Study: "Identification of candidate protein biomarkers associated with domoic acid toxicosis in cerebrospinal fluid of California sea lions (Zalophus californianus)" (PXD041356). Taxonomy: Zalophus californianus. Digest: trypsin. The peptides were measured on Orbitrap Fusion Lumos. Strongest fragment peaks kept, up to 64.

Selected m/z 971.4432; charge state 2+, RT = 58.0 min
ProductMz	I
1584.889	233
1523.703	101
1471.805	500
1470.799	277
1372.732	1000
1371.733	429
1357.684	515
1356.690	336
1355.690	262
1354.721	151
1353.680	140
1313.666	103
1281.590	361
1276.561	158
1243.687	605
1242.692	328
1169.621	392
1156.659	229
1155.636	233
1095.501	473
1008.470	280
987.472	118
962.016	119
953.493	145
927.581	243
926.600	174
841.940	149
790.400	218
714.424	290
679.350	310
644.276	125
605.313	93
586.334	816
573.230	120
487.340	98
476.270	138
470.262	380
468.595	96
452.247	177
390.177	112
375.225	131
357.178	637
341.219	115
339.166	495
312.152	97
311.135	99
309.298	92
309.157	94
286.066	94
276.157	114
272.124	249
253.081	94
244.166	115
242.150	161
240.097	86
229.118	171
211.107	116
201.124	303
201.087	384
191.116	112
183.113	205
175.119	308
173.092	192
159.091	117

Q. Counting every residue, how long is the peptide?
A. The peptide has 18 residues.

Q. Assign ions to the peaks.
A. 276.157 (y2 +EK), 375.225 (y3 +V), 476.270 (y4 +T), 605.313 (y5 +E), 790.400 (y7 +GQ), 1008.470 (y9 +SM), 1095.501 (y10 +S), 1281.590 (y11 +W), 1523.703 (y14 +GNA), 201.087 (b2 +AE), 272.124 (b3 +A), 573.230 (b6-NH3), 644.276 (b7-NH3), 173.092 (a2), 159.091 (immonium W)

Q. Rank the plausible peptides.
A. AEAFGNAWSSMGQETVEK (confidence 0.99)